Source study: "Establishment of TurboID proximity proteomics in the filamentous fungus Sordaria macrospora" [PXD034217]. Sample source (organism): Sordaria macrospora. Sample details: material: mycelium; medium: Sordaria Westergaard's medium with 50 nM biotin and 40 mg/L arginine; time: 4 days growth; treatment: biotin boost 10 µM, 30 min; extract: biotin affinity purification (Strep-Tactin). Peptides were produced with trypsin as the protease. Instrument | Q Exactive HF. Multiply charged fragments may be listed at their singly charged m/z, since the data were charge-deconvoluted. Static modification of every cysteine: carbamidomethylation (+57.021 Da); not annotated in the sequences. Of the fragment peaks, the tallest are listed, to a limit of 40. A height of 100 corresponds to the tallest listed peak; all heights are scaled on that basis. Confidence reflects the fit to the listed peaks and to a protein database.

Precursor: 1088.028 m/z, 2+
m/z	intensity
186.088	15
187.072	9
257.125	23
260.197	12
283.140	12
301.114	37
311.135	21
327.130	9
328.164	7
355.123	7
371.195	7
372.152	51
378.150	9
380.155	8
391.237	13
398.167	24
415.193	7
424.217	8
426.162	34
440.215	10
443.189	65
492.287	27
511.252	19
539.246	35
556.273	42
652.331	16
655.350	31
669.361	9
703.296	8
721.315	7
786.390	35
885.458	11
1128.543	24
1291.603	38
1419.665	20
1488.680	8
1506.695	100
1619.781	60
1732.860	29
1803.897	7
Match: DANAALLSQYS[Formyl]QVMYTMLK
Posterior probability: 90%
Lower-ranked matches: nothing close
Modifications: formylation on S11
Elemental formula: C95H151N23O31S2
Calculated mass: 2174.0388 Da
Explained intensity: 84%
Cleavages seen: 15 of 18
Protein match: Uncharacterized protein (SMACR_05559, A0A8S8ZTV1)
Protein's organism: Sordaria macrospora
Measured neutral mass: 2174.041 Da
Matched peaks: internal-AN at 186.088 | b2 at 187.072 | internal-ANA at 257.125 | y2 at 260.197 | b3 at 301.114 | internal-ANAA at 328.164 | b4-NH3 at 355.123 | b4 at 372.152 | y3 at 391.237 | a5 at 415.193 | b5-NH3 at 426.162 | b5 at 443.189 | y4 at 492.287 | b6-NH3 at 539.246 | b6 at 556.273 | b7-NH3 at 652.331 | y5 at 655.350 | b7 at 669.361 | y6 at 786.390 | y7 at 885.458 | y9 at 1128.543 | y10 at 1291.603 | y11 at 1419.665 | y12-H2O at 1488.680 | y12 at 1506.695 | y13 at 1619.781 | y14 at 1732.860 | y15 at 1803.897